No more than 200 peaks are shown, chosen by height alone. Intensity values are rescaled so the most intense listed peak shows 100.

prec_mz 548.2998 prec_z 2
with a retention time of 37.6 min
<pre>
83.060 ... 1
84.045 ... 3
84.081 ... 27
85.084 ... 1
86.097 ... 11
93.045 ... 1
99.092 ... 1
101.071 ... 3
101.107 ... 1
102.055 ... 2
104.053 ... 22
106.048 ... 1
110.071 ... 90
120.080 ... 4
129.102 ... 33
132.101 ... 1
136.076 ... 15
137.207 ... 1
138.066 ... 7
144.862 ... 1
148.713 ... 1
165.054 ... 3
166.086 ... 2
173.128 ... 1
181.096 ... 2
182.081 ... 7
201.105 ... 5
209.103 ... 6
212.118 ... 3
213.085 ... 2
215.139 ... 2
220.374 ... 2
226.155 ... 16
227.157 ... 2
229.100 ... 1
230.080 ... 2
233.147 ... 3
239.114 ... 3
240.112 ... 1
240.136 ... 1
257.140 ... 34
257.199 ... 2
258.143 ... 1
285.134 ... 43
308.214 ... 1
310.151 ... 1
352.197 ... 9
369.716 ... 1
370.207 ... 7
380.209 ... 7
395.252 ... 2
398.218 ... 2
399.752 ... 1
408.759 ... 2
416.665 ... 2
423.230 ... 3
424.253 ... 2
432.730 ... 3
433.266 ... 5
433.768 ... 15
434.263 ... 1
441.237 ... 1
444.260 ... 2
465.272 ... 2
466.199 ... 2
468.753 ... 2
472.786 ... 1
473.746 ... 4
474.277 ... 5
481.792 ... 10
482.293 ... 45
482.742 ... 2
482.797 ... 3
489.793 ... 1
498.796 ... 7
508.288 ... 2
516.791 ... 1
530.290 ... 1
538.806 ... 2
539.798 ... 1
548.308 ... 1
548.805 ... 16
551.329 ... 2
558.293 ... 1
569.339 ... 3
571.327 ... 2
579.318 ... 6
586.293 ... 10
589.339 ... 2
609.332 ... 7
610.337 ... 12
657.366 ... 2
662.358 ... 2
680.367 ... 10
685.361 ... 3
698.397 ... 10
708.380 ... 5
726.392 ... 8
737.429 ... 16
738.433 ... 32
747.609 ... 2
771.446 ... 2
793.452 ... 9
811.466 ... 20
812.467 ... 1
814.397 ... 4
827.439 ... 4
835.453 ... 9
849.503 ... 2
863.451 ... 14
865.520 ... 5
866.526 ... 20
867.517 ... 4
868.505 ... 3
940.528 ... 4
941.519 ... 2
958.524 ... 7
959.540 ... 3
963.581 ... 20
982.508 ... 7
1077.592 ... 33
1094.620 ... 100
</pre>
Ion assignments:
132.101 y1
233.147 y2
370.207 y3
569.339 y5
811.466 y7
285.134 b2
398.218 b3
726.392 b6
863.451 b7
215.139 y2-H2O
352.197 y3-H2O
423.230 y4-H2O
212.118 y4-H2O^2
551.329 y5-H2O
680.367 y6-H2O
793.452 y7-H2O
940.528 y8-H2O
380.209 b3-H2O
708.380 b6-H2O
473.746 b8-H2O^2
257.140 a2
698.397 a6
835.453 a7
310.151 int. AHT
84.045 imm(E-H2O)
84.081 imm(K-NH3)
86.097 imm(L/I)
101.107 imm(K)
102.055 imm(E)
110.071 imm(H)
120.080 imm(F)
85.084 imm(K-NH3) 13C
258.143 a2 13C
812.467 y7 13C
Proposed sequence: HFIEKAHTL
Estimated confidence: 99%
Molecular formula: C51H78N14O13
Calculated monoisotopic mass: 1094.5873 Da
Measured neutral mass: 1094.585 Da

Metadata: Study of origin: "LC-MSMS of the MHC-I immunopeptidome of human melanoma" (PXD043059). The sample derives from Homo sapiens. Sample details: extract: MHC class I immunoprecipitated peptides. No enzymatic digestion preceded the measurement of these peptides. Acquisition was done on orbitrap.